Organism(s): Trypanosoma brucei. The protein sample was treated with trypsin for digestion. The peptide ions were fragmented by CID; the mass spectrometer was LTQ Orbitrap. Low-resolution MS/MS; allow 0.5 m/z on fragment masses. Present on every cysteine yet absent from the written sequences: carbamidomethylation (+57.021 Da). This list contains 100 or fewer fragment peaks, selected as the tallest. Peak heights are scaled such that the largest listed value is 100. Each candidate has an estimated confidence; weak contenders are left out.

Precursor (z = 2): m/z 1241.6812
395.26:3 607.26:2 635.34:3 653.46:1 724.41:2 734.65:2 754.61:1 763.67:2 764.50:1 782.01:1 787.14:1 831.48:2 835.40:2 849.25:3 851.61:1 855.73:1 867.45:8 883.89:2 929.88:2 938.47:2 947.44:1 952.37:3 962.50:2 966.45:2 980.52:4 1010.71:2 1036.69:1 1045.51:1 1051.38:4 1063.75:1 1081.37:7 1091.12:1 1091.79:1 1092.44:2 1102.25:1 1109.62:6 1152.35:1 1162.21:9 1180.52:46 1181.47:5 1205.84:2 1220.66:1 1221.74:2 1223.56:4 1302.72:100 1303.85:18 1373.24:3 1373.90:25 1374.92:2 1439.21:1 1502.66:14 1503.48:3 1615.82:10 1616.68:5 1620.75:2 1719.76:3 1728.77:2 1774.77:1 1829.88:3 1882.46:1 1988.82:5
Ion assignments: y3 (395.26), y12 (1302.72), y13 (1373.90), y14 (1502.66), y15 (1615.82), y17 (1829.88), b8 (867.45), b9 (980.52), b10 (1109.62), b11 (1180.52), b16 (1719.76), b19 (1988.82), b6-H2O (635.34), b8-H2O (849.25), a9 (952.37), b11 isotope (1181.47), y12 isotope (1303.85), y13 isotope (1374.92), y14 isotope (1503.48), y15 isotope (1616.68)
Peptide matches: {"EVVEPVTILEAPPM(ox)VVVGIVGYR": "confident, 99%"}
Chemical formula: C114H188N26O33S
Precursor error: -3.0 ppm
Measured neutral mass: 2481.348 Da